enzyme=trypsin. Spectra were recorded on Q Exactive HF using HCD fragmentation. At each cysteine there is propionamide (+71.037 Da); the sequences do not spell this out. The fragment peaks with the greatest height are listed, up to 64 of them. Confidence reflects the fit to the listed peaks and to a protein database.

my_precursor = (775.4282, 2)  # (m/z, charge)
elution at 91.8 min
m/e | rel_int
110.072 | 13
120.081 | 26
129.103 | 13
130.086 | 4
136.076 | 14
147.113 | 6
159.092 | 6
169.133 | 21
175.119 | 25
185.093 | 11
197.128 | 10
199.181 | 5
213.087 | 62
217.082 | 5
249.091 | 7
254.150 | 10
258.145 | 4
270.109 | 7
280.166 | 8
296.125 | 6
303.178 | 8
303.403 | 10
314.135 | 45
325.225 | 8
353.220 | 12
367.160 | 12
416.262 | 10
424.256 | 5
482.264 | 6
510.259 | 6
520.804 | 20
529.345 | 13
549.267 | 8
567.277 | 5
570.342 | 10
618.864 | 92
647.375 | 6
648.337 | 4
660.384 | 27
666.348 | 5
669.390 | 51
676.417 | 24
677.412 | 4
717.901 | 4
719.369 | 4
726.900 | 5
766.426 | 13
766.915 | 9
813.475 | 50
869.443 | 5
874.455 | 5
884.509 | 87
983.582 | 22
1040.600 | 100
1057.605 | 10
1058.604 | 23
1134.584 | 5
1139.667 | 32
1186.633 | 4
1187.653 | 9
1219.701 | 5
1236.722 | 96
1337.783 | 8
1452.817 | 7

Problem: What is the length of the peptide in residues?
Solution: 14 residues in total.

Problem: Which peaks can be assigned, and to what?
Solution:
H immonium	110.072
F immonium	120.081
int PV-CO	169.133
y1	175.119
a2	185.093
int PV	197.128
b2	213.087
int DT	217.082
int PVG	254.150
b3-H2O	296.125
y2	303.178
b3	314.135
int PVGV	353.220
y3	416.262
int PVGVA	424.256
a5	482.264
b5	510.259
y9²⁺	520.804
y4	529.345
b6-H2O	549.267
b6	567.277
y10²⁺	570.342
y11²⁺	618.864
b7-H2O	648.337
y12-H2O²⁺	660.384
b7	666.348
y12²⁺	669.390
y5	676.417
y13-H2O²⁺	717.901
b8-H2O	719.369
y13²⁺	726.900
precursor-H2O²⁺	766.426
precursor-NH3²⁺	766.915
y6	813.475
y7	884.509
y8	983.582
y9	1040.600
b11	1134.584
y10	1139.667
y11-NH3	1219.701
y11	1236.722
y12	1337.783

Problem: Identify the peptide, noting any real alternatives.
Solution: PDTPVGVAHFLLQR, very high, 99%

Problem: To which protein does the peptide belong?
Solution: IQ motif and SEC7 domain-containing protein 1 (IQSEC1, Q6DN90), residues 553 to 566.

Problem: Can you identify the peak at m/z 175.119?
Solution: The signal at m/z 175.119 corresponds to y1, namely the last residue (R), charge 1+.